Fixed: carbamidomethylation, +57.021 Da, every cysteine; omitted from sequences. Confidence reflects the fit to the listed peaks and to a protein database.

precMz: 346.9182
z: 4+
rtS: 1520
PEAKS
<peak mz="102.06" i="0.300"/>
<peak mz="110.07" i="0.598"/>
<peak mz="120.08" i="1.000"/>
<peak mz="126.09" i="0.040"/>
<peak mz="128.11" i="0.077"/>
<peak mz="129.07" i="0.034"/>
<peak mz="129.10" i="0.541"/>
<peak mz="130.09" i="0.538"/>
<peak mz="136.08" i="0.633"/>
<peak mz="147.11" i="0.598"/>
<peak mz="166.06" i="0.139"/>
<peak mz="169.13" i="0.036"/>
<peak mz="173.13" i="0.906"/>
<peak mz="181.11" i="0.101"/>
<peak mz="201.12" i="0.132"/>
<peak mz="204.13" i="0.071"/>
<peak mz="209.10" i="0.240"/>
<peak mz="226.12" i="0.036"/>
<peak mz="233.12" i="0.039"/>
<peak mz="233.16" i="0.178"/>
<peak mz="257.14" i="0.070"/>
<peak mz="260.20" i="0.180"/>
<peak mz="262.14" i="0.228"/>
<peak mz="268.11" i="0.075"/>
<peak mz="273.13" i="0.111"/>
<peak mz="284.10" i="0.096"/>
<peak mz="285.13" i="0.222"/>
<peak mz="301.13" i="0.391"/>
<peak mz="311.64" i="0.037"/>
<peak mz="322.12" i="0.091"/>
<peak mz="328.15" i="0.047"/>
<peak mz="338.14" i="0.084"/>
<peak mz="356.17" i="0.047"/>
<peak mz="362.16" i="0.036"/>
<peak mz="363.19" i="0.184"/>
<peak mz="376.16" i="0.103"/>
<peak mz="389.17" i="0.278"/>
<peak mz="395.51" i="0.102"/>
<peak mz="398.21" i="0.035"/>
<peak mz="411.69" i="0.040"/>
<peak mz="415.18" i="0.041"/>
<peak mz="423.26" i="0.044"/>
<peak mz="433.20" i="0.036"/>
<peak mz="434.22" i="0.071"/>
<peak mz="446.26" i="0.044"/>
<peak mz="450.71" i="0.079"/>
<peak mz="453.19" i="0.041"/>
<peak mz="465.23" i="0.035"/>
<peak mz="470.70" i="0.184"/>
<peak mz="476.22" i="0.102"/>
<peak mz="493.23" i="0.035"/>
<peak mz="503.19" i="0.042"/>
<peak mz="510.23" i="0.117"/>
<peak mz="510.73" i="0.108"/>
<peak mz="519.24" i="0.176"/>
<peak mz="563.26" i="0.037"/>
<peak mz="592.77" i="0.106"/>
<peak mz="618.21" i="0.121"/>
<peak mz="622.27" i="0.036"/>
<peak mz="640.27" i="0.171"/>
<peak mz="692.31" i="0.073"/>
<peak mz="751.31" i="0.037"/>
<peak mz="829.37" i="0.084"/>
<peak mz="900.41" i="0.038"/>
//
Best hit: SLFHAHEEATDK (prob. 99%)
Monoisotopic mass: 1383.6419 Da; Backbone bonds with an ion: 10 of 11; Observed mass: 1383.644 Da
Explained peaks: {"Imm-E": 102.06, "Imm-H": 110.07, "Imm-F": 120.08, "y1-H2O": 129.10, "y1-NH3": 130.09, "y1": 147.11, "a2": 173.13, "b2": 201.12, "y4-NH3²⁺": 209.10, "int(FH-CO)": 257.14, "y2": 262.14, "y5-H2O²⁺": 273.13, "int(FH)": 285.13, "y6-NH3²⁺": 338.14, "int(FHA)": 356.17, "y3": 363.19, "y10³⁺": 395.51, "b7²⁺": 411.69, "y7²⁺": 415.18, "y4": 434.22, "y8²⁺": 450.71, "b8²⁺": 476.22, "int(FHAH)": 493.23, "y9-H2O²⁺": 510.23, "y9-NH3²⁺": 510.73, "y9²⁺": 519.24, "y5": 563.26, "y10²⁺": 592.77, "y6": 692.31, "y7": 829.37, "y8": 900.41}

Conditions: Species: Homo sapiens. Conditions of this sample: material: peripheral blood mononuclear cell nuclear extract; treatment: none (nuclear proteome); extract: nuclear extract, FASP digest; method: label-free, SAX fractionation; fraction: SAX pH 8. Peptide fragmentation: HCD.